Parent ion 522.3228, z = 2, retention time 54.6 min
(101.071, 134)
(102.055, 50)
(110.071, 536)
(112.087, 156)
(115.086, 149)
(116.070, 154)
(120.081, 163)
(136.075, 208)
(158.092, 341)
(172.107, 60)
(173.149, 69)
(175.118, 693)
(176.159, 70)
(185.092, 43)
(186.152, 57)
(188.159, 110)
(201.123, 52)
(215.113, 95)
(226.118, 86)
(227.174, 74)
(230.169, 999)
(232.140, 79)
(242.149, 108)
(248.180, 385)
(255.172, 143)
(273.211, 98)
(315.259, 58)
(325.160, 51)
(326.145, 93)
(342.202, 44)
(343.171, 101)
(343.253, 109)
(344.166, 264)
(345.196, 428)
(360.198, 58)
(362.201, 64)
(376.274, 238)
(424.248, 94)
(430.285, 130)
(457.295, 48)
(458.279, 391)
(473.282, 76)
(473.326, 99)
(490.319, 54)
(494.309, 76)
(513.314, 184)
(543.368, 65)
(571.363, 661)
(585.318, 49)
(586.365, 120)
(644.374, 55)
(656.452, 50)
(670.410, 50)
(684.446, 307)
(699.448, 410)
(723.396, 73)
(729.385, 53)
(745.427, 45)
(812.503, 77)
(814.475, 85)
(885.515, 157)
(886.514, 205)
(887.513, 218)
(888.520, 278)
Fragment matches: 101.071 (imm(Q)) | 112.087 (imm(R-NH3)) | 158.092 (y1-NH3) | 175.118 (y1) | 215.113 (y2-NH3) | 230.169 (tag ion) | 232.140 (y2) | 343.171 (y3-NH3) | 345.196 (b1) | 360.198 (y3) | 430.285 (a2) | 458.279 (b2) | 473.282 (y4) | 513.314 (precursor-H2O++) | 543.368 (a3) | 571.363 (b3) | 586.365 (y5) | 656.452 (a4) | 684.446 (b4) | 699.448 (y6) | 812.503 (b5)
Match: (tmt)-DILLQGR (0.99)
Precursor error: -2.6 ppm
Protein: Protein Aster-B (Gramd1b, Q80TI0)
Location: 122-128
Protein's organism: Mus musculus
Neutral mass: 1042.631 Da
Residues the ladder does not order: none

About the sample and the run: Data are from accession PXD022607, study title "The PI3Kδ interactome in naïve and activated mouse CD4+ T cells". Biological source: Mus musculus. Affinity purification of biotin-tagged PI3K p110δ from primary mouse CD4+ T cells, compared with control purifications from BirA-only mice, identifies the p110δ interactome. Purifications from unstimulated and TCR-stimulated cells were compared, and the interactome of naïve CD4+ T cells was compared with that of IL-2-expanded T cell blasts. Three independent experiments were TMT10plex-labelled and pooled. Streptavidin pull-down of p110δ-AviTag or control from lysates; in-gel trypsin digestion; TMT10plex labelling; high-pH reversed-phase fractionation; nLC-MS/MS on Q Exactive Plus with HCD. Sample details: material: CD4+ T cell blasts; extract: streptavidin affinity purification; mixed: p110δ-AviTag vs control pull-down, unstimulated vs TCR-stimulated. Enzymatic digestion was performed using trypsin. Fragment spectra were generated by HCD and measured on Q Exactive Plus.